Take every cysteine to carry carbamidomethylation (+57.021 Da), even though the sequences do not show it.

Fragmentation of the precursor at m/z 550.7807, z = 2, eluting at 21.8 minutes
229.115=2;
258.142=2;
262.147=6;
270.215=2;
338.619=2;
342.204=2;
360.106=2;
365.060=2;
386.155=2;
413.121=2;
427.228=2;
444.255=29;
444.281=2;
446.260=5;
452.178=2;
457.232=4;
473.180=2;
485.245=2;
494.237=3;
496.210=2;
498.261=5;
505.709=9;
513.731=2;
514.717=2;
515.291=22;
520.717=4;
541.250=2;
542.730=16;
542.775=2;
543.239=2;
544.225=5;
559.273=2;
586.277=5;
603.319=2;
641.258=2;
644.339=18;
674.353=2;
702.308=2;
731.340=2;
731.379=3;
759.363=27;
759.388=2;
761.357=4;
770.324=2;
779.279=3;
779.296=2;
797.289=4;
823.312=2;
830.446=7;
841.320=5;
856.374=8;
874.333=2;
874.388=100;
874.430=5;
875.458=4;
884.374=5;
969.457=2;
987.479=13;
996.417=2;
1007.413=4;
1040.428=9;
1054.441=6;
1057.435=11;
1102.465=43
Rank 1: LLDDEAPTAR
Assignment confidence: firm, 99%
Modified residues: none
Molecular formula: C46H77N13O18
Theoretical neutral mass: 1099.5510 Da
Mass error: -3.7 ppm
Share of listed intensity explained: 54%
Bonds covered: 6 of 9
Source protein: HemY domain membrane protein (CCNA_00073, A0A0H3C3P8)
Protein positions: 357-366
Organism: Caulobacter vibrioides
Order taken from the database: P7-R10
Ions assigned: 874.388 is y8, 444.255 is y4, 759.363 is y7, 515.291 is y5, 644.339 is y6, 987.479 is y9, 856.374 is y8-H2O, 586.277 is b5, 498.261 is y5-NH3, 457.232 is b4, 494.237 is y9++, 485.245 is y9-H2O++, 969.457 is y9-H2O, 427.228 is y4-NH3, 342.204 is b3, 360.106 is int DDE

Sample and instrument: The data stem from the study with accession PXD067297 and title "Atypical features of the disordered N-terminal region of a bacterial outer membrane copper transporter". Source organism: Caulobacter vibrioides NA1000. Sample details: strain: NA1000; medium: PYE. Enzyme: trypsin. Tandem mass spectra were obtained on timsTOF Pro.